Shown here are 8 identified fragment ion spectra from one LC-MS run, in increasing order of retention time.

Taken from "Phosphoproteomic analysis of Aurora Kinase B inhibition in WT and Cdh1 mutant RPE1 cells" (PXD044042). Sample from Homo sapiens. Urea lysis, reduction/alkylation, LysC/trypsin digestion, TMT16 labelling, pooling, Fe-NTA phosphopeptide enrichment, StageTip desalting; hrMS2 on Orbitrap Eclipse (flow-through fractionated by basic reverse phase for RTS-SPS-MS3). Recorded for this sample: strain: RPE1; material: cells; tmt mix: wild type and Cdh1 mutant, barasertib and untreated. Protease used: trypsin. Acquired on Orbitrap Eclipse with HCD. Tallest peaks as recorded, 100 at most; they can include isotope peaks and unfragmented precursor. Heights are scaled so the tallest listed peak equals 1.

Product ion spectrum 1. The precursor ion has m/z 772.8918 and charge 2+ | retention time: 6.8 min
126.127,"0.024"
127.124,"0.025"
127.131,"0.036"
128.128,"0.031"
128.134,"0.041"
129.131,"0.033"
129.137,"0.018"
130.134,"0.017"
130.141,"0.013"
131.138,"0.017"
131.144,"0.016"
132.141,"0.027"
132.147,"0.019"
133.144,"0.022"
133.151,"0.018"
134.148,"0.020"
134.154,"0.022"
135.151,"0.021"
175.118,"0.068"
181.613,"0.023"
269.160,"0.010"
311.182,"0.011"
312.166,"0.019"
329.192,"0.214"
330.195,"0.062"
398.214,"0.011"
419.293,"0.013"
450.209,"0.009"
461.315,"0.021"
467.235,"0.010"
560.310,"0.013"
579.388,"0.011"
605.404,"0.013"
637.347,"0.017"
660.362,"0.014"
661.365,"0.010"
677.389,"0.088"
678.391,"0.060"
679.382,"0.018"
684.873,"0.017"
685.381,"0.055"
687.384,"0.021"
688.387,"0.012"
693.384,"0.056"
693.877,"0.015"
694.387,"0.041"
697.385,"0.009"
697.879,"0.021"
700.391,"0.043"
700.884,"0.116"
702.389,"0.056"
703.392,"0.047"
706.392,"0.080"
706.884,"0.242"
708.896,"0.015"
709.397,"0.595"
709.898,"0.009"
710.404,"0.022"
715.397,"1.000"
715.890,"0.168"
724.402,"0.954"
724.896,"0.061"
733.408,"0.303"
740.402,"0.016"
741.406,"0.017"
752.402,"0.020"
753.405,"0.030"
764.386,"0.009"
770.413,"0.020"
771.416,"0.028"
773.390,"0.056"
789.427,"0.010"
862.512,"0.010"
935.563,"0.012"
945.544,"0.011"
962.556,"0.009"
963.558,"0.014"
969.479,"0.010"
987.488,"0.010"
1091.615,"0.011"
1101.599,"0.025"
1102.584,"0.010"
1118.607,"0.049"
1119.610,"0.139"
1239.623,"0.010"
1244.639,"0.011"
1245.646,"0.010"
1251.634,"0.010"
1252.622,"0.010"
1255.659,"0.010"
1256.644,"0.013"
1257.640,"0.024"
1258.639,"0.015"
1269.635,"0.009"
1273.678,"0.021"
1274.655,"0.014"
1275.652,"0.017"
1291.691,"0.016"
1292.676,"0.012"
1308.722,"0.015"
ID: [TMTpro]-RTDALTSS[Phospho]PGR (85%)
Modified residues: a TMTpro tag on the N-terminus and phosphorylation on S8 | Backbone bonds with an ion: 5 of 10 | Species: Homo sapiens
Peak annotations:
ion	m/z
tag reporter	126.13
tag reporter	127.12
tag reporter	127.13
tag reporter	128.13
tag reporter	128.13
tag reporter	129.13
tag reporter	129.14
tag reporter	130.13
tag reporter	130.14
tag reporter	131.14
tag reporter	131.14
tag reporter	132.14
tag reporter	132.15
tag reporter	133.14
tag reporter	133.15
tag reporter	134.15
tag reporter	134.15
tag reporter	135.15
y1	175.12
y3-H2O	311.18
y3-NH3	312.17
y3	329.19
y3 isotope	330.20
y4-H3PO4	398.21
b1	461.32
b3-NH3	660.36
b3-NH3 isotope	661.37
b3	677.39
b3 isotope	678.39
prec-NH3++	764.39
y8-H3PO4	770.41
b6-NH3	945.54
b6	962.56
b8-H3PO4	1118.61

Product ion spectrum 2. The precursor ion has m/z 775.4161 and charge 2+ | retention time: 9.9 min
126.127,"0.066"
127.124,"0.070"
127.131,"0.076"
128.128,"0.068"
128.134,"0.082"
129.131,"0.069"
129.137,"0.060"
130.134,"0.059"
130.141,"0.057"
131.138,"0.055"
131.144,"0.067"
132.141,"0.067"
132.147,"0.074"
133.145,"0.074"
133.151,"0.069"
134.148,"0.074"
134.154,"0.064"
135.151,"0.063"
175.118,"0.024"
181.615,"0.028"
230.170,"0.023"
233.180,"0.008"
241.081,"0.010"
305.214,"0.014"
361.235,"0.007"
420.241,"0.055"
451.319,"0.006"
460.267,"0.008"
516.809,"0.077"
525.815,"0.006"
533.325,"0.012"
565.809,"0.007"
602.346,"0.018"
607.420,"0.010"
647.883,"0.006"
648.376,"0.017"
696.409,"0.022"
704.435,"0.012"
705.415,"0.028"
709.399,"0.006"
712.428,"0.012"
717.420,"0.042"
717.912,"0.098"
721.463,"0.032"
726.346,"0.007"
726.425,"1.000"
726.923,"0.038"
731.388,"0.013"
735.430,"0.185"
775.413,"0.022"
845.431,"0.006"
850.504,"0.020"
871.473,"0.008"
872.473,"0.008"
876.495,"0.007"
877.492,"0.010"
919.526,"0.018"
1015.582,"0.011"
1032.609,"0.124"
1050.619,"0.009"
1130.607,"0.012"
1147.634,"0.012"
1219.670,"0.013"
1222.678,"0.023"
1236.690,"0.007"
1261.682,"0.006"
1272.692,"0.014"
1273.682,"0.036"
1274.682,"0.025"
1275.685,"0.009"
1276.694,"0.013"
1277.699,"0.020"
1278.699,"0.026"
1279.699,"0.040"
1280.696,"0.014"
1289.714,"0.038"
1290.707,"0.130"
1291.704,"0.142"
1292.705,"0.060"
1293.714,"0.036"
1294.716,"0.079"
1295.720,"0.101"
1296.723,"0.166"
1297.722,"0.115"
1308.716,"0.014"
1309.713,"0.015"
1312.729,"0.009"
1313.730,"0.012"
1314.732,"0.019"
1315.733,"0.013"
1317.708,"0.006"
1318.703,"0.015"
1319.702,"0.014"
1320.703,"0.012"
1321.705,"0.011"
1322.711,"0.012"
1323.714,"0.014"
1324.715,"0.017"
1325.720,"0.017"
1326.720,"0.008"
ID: [TMTpro]-DIS[Phospho]ENK[TMTpro]R (85%); [TMTpro]-DLS[Phospho]ENK[TMTpro]R (15%)
Modified residues: a TMTpro tag on the N-terminus, phosphorylation on S3 and a TMTpro tag on K6 | Backbone bonds with an ion: 6 of 6 | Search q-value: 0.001
Peak annotations, assuming the first:
ion	m/z
tag reporter	126.13
tag reporter	127.12
tag reporter	127.13
tag reporter	128.13
tag reporter	128.13
tag reporter	129.13
tag reporter	129.14
tag reporter	130.13
tag reporter	130.14
tag reporter	131.14
tag reporter	131.14
tag reporter	132.14
tag reporter	132.15
tag reporter	133.15
tag reporter	133.15
tag reporter	134.15
tag reporter	134.15
tag reporter	135.15
y1	175.12
tag ion	305.21
b1	420.24
y5-H3PO4++	460.27
y6-H3PO4++	516.81
b2	533.33
b3-H3PO4	602.35
y2	607.42
y3-NH3	704.44
y3	721.46
prec-H3PO4++	726.43
prec-H3PO4++ isotope	726.92
b4-H3PO4	731.39
prec++	775.41
b5-H3PO4	845.43
y4	850.50
y5-H3PO4	919.53
y6-H3PO4	1032.61

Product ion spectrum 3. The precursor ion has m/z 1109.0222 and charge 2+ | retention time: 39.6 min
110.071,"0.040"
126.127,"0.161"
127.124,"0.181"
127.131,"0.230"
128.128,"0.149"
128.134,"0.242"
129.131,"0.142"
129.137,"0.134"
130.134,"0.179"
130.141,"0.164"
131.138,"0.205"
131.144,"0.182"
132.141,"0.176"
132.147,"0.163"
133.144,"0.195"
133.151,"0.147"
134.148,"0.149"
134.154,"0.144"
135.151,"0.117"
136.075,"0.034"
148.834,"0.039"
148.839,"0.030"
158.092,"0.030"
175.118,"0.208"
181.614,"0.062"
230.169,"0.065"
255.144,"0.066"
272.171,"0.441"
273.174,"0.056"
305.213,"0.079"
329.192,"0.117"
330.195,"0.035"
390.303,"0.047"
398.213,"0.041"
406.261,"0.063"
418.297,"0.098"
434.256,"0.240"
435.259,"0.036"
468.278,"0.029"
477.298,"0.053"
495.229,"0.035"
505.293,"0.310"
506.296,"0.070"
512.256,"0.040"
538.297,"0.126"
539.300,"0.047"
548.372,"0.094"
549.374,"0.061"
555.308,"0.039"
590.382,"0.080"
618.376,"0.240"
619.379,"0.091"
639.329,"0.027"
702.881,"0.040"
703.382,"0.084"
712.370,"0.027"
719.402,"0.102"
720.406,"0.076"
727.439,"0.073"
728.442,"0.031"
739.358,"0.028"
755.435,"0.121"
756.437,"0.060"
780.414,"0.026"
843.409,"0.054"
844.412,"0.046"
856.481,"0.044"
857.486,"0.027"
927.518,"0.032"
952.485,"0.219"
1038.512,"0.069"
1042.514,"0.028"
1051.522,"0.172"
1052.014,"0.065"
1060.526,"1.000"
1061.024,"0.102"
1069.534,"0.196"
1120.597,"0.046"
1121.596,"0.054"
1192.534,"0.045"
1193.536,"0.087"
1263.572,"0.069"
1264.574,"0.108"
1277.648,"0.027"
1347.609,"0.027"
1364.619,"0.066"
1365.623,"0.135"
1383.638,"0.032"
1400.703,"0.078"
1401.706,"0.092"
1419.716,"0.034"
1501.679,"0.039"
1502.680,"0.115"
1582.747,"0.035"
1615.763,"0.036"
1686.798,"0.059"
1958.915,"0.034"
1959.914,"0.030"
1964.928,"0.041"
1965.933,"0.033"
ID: [TMTpro]-EALHTAGYEMSLNGS[Phospho]PR (99%)
Modified residues: a TMTpro tag on the N-terminus and phosphorylation on S15 | Backbone bonds with an ion: 8 of 16 | Species: Homo sapiens
Peak annotations:
ion	m/z
H immonium	110.07
tag reporter	126.13
tag reporter	127.12
tag reporter	127.13
tag reporter	128.13
tag reporter	128.13
tag reporter	129.13
tag reporter	129.14
tag reporter	130.13
tag reporter	130.14
tag reporter	131.14
tag reporter	131.14
tag reporter	132.14
tag reporter	132.15
tag reporter	133.14
tag reporter	133.15
tag reporter	134.15
tag reporter	134.15
tag reporter	135.15
Y immonium	136.08
y1-NH3	158.09
y1	175.12
y2-NH3	255.14
y2	272.17
y2 isotope	273.17
tag ion	305.21
y4-H3PO4	398.21
a1	406.26
b1	434.26
b1 isotope	435.26
a2	477.30
b2	505.29
b2 isotope	506.30
y5-H3PO4	512.26
a3	590.38
b3	618.38
b3 isotope	619.38
y7-H3PO4	712.37
a4	727.44
a4 isotope	728.44
b4	755.44
b4 isotope	756.44
y8-H3PO4	843.41
y8-H3PO4 isotope	844.41
b5	856.48
b5 isotope	857.49
b6	927.52
y11-H3PO4	1192.53
y12-H3PO4	1263.57
y13-H3PO4	1364.62
y14-H3PO4	1501.68

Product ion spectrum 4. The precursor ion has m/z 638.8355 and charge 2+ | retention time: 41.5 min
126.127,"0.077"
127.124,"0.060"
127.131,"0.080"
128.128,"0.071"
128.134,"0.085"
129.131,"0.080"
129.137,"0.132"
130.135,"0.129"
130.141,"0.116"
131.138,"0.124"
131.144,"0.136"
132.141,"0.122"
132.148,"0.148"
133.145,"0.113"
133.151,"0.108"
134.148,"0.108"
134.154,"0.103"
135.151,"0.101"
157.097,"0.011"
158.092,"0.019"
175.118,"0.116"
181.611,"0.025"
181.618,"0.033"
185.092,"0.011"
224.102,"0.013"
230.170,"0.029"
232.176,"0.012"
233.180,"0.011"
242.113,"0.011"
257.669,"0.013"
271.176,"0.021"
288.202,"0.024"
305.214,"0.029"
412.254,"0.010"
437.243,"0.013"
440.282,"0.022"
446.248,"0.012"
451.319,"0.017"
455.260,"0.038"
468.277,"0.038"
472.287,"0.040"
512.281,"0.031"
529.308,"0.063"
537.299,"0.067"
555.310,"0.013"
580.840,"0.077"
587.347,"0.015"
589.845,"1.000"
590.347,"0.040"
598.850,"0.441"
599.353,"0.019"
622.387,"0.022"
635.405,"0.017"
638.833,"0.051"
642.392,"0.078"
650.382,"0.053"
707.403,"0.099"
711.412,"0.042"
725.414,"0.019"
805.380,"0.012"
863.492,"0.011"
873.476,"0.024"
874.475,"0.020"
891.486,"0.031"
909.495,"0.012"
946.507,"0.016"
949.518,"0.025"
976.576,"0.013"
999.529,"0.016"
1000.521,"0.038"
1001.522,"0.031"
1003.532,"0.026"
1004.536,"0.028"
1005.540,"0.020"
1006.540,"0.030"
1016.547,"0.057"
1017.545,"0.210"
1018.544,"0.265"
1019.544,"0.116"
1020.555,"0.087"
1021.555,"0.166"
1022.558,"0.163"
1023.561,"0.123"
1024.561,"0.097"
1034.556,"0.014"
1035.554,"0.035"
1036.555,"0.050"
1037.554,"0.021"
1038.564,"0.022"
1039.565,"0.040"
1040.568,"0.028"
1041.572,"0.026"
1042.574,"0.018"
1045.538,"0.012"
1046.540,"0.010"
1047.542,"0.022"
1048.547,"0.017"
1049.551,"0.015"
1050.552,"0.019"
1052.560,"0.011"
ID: [TMTpro]-YS[Phospho]LGPSLR (99%)
Modified residues: a TMTpro tag on the N-terminus and phosphorylation on S2 | Backbone bonds with an ion: 6 of 7 | Species: Homo sapiens
Peak annotations:
ion	m/z
tag reporter	126.13
tag reporter	127.12
tag reporter	127.13
tag reporter	128.13
tag reporter	128.13
tag reporter	129.13
tag reporter	129.14
tag reporter	130.14
tag reporter	130.14
tag reporter	131.14
tag reporter	131.14
tag reporter	132.14
tag reporter	132.15
tag reporter	133.15
tag reporter	133.15
tag reporter	134.15
tag reporter	134.15
tag reporter	135.15
internal-PS-CO	157.10
y1-NH3	158.09
y1	175.12
internal-PS	185.09
internal-GPS-H2O	224.10
internal-GPS	242.11
y2-NH3	271.18
y2	288.20
tag ion	305.21
a1	440.28
y4-NH3	455.26
b1	468.28
y4	472.29
y5-NH3	512.28
y5	529.31
b2-H3PO4	537.30
prec-H3PO4++	589.85
prec-H3PO4++ isotope	590.35
prec++	638.83
y6	642.39
b3-H3PO4	650.38
b4-H3PO4	707.40
y7-H3PO4	711.41
b4	805.38
b6-H3PO4	891.49

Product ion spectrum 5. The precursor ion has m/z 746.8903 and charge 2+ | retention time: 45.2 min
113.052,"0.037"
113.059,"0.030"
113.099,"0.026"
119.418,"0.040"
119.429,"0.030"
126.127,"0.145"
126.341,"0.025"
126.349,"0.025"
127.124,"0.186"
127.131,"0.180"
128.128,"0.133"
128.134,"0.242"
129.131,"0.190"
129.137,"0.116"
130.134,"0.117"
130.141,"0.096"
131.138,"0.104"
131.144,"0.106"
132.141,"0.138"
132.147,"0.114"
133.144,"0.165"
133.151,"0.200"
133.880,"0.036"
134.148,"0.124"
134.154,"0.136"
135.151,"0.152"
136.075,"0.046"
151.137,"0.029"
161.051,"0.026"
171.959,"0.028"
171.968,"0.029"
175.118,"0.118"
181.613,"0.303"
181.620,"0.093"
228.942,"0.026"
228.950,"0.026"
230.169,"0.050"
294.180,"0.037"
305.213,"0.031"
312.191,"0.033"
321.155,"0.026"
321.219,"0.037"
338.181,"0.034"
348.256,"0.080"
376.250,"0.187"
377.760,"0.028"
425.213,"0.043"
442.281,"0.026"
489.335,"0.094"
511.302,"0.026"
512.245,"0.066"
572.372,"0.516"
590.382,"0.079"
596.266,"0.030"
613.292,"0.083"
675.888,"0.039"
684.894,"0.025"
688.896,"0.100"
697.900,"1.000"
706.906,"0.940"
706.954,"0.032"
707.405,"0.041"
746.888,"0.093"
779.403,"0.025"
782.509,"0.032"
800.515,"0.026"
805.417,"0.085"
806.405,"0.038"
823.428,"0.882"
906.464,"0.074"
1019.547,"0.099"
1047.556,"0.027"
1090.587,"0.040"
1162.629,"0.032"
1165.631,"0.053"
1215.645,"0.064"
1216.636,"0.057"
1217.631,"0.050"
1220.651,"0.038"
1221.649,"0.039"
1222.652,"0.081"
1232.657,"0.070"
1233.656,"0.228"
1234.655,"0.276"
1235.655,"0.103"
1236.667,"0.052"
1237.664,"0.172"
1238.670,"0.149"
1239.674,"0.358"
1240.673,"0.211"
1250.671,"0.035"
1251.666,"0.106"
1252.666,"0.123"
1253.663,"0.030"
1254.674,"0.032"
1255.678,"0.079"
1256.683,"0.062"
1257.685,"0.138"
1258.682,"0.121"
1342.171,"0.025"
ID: [TMTpro]-ALT[Phospho]PLTSSYR (99%)
Modified residues: a TMTpro tag on the N-terminus and phosphorylation on T3 | Backbone bonds with an ion: 8 of 9 | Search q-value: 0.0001 | Species: Homo sapiens
Peak annotations:
ion	m/z
tag reporter	126.13
tag reporter	127.12
tag reporter	127.13
tag reporter	128.13
tag reporter	128.13
tag reporter	129.13
tag reporter	129.14
tag reporter	130.13
tag reporter	130.14
tag reporter	131.14
tag reporter	131.14
tag reporter	132.14
tag reporter	132.15
tag reporter	133.14
tag reporter	133.15
tag reporter	134.15
tag reporter	134.15
tag reporter	135.15
Y immonium	136.08
y1	175.12
internal-PLT-H2O	294.18
tag ion	305.21
internal-PLT	312.19
y2-NH3	321.16
y2	338.18
a1	348.26
b1	376.25
y3	425.21
b2	489.34
y4	512.25
b3-H3PO4	572.37
y5-NH3	596.27
y5	613.29
prec-H3PO4++	697.90
prec++	746.89
b5-H3PO4	782.51
y7-H2O	805.42
y7-NH3	806.41
y7	823.43
y8-H3PO4	906.46
y9-H3PO4	1019.55

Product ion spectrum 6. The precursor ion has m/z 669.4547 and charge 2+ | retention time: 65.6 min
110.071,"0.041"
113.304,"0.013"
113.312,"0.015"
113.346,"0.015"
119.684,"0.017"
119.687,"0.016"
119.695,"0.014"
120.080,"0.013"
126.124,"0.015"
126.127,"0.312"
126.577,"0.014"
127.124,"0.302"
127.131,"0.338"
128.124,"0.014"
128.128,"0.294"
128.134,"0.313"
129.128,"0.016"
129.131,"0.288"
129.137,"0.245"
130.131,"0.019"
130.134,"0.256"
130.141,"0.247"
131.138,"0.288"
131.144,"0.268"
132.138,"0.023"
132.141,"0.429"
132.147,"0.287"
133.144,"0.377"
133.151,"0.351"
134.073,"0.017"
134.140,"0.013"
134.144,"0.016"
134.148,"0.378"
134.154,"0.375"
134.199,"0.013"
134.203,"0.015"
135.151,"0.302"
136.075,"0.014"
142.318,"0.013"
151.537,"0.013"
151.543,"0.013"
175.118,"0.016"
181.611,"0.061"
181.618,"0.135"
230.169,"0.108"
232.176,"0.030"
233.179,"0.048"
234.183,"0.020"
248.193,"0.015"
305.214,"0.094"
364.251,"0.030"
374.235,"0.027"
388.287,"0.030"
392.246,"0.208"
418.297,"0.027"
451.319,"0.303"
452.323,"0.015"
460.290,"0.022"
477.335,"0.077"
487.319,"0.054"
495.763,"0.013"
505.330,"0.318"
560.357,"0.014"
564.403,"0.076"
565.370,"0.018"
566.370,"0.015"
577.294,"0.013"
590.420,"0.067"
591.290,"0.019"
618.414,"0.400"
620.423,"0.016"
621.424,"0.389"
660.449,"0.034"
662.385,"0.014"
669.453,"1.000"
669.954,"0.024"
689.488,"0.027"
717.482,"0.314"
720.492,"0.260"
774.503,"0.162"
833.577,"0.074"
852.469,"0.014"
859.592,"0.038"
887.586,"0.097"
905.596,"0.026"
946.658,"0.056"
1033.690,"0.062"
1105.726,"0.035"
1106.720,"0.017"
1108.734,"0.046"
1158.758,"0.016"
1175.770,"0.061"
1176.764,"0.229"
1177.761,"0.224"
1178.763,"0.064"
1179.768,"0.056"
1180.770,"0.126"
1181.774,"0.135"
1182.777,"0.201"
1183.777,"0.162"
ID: [TMTpro]-SLIVGLK[TMTpro] (99%)
Modified residues: a TMTpro tag on the N-terminus and a TMTpro tag on K7 | Backbone bonds with an ion: 6 of 6 | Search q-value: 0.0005 | Species: Homo sapiens
Peak annotations:
ion	m/z
tag reporter	126.12
tag reporter	126.13
tag reporter	127.12
tag reporter	127.13
tag reporter	128.12
tag reporter	128.13
tag reporter	128.13
tag reporter	129.13
tag reporter	129.13
tag reporter	129.14
tag reporter	130.13
tag reporter	130.13
tag reporter	130.14
tag reporter	131.14
tag reporter	131.14
tag reporter	132.14
tag reporter	132.14
tag reporter	132.15
tag reporter	133.14
tag reporter	133.15
tag reporter	134.14
tag reporter	134.14
tag reporter	134.15
tag reporter	134.15
tag reporter	135.15
tag ion	305.21
a1	364.25
b1	392.25
y1	451.32
y1 isotope	452.32
a2	477.34
b2-H2O	487.32
b2	505.33
y2	564.40
a3	590.42
b3	618.41
y3	621.42
prec-H2O++	660.45
prec++	669.45
prec++ isotope	669.95
a4	689.49
b4	717.48
y4	720.49
b5	774.50
y5	833.58
a6	859.59
b6	887.59
y6	946.66

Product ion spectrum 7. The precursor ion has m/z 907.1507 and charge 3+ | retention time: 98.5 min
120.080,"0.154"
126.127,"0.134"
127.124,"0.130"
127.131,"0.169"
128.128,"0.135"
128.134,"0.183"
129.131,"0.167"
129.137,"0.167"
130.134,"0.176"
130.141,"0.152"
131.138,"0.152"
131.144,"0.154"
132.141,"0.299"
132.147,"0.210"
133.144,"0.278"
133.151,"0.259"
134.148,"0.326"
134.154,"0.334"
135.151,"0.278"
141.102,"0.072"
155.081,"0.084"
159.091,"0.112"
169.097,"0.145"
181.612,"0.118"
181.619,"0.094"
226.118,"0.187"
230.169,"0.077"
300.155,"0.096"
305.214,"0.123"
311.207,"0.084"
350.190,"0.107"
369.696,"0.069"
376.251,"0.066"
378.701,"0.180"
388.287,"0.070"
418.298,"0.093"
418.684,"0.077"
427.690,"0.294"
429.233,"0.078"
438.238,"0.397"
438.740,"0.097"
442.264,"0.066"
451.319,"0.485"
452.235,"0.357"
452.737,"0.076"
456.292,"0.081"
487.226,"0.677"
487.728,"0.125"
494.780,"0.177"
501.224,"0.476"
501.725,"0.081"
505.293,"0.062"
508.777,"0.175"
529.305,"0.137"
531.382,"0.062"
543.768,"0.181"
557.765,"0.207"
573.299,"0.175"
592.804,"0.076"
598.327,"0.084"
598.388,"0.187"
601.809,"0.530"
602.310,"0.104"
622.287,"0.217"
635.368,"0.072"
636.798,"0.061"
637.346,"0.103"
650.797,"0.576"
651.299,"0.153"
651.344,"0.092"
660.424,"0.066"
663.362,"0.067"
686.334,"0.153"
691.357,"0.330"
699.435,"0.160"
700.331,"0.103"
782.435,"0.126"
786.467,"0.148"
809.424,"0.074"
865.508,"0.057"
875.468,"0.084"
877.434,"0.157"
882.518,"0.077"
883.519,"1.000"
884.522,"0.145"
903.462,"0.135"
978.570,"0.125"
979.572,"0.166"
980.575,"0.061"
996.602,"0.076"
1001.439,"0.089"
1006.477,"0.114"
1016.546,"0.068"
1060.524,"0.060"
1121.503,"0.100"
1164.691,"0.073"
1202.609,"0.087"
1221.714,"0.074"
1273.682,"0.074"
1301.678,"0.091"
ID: [TMTpro]-SHS[Phospho]TGFIEGVVGPALPSTFK[TMTpro] (85%); [TMTpro]-SHST[Phospho]GFIEGVVGPALPSTFK[TMTpro] (15%)
Modified residues: a TMTpro tag on the N-terminus, phosphorylation on S3 and a TMTpro tag on K20 | Backbone bonds with an ion: 15 of 19 | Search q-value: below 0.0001 | Species: Homo sapiens
Peak annotations, assuming the first:
ion	m/z
F immonium	120.08
tag reporter	126.13
tag reporter	127.12
tag reporter	127.13
tag reporter	128.13
tag reporter	128.13
tag reporter	129.13
tag reporter	129.14
tag reporter	130.13
tag reporter	130.14
tag reporter	131.14
tag reporter	131.14
tag reporter	132.14
tag reporter	132.15
tag reporter	133.14
tag reporter	133.15
tag reporter	134.15
tag reporter	134.15
tag reporter	135.15
internal-PA-CO	141.10
internal-GP	155.08
internal-PA	169.10
internal-GPA	226.12
internal-IEG	300.16
tag ion	305.21
b4-H3PO4++	350.19
b5-H3PO4++	378.70
b5-H2O++	418.68
b5++	427.69
y5++	442.26
y1	451.32
b6-H3PO4++	452.24
b6-H3PO4++ isotope	452.74
b6++	501.22
b6++ isotope	501.73
b7-H3PO4++	508.78
b2	529.31
b7++	557.77
b8-H3PO4++	573.30
b3-H3PO4	598.33
y2	598.39
b9-H3PO4++	601.81
b9-H3PO4++ isotope	602.31
b8++	622.29
b9++	650.80
b9++ isotope	651.30
b10-H3PO4++	651.34
y3	699.44
b10++	700.33
y4	786.47
y5-H2O	865.51
y5	883.52
y5 isotope	884.52
b6-H3PO4	903.46
y6-NH3	979.57
y6-NH3 isotope	980.58
y6	996.60
b6	1001.44
b7-H3PO4	1016.55
y8	1164.69
b9-H3PO4	1202.61
y9	1221.71
b10-H3PO4	1301.68

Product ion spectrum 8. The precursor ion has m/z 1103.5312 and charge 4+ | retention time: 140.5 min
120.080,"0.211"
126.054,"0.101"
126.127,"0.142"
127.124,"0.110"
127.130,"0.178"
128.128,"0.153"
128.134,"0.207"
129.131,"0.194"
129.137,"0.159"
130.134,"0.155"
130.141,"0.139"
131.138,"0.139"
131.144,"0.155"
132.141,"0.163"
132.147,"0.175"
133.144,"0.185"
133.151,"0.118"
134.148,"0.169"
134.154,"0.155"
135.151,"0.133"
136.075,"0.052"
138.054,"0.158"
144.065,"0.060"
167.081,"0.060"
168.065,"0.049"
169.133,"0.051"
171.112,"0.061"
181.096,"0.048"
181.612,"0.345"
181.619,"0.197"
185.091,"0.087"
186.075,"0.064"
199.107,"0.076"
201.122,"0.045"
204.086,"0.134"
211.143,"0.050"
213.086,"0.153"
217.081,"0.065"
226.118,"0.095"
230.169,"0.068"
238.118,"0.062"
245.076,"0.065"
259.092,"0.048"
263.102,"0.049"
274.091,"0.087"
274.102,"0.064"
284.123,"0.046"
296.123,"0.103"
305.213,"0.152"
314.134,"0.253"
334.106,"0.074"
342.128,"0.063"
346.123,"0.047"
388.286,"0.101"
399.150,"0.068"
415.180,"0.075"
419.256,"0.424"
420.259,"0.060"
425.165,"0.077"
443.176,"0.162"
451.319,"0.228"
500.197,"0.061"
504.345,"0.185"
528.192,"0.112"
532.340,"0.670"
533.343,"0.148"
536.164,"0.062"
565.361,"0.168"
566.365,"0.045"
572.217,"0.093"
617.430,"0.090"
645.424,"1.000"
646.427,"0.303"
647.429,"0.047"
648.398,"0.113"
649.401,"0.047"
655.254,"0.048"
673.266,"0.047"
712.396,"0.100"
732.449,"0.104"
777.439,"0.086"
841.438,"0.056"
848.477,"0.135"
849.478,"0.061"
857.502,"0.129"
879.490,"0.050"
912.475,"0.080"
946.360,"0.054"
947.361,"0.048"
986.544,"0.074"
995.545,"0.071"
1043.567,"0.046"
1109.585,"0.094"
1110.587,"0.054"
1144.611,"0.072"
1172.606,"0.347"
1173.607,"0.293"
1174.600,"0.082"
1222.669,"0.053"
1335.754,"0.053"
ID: [TMTpro]-NILPDEGEPTDEETTGDISDSMDFVLLNFAEM[Oxidation]NK[TMTpro] (90%)
Modified residues: a TMTpro tag on the N-terminus, oxidation on M32 and a TMTpro tag on K34 | Backbone bonds with an ion: 12 of 33 | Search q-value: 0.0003 | Species: Homo sapiens
Peak annotations:
ion	m/z
F immonium	120.08
tag reporter	126.13
tag reporter	127.12
tag reporter	127.13
tag reporter	128.13
tag reporter	128.13
tag reporter	129.13
tag reporter	129.14
tag reporter	130.13
tag reporter	130.14
tag reporter	131.14
tag reporter	131.14
tag reporter	132.14
tag reporter	132.15
tag reporter	133.14
tag reporter	133.15
tag reporter	134.15
tag reporter	134.15
tag reporter	135.15
internal-TGD	274.10
internal-GEP	284.12
internal-PTD-H2O	296.12
tag ion	305.21
internal-PTD	314.13
internal-DSM	334.11
internal-PDE	342.13
internal-TDE	346.12
internal-PDEG	399.15
b1	419.26
b1 isotope	420.26
internal-EPTD	443.18
y1	451.32
a2	504.35
internal-PDEGE	528.19
b2	532.34
b2 isotope	533.34
y2	565.36
y2 isotope	566.37
internal-PTDEE	572.22
a3	617.43
b3	645.42
b3 isotope	646.43
b3 2nd isotope	647.43
y3-CH4SO	648.40
y3-CH4SO isotope	649.40
internal-PTDEET	673.27
y3	712.40
y4-CH4SO	777.44
y4	841.44
y5-CH4SO	848.48
y5-CH4SO isotope	849.48
b5	857.50
y5	912.48
b6	986.54
y6-CH4SO	995.55
b7	1043.57
y7-CH4SO	1109.59
y7-CH4SO isotope	1110.59
a8	1144.61
b8	1172.61
b8 isotope	1173.61
b8 2nd isotope	1174.60
y8-CH4SO	1222.67
y9-CH4SO	1335.75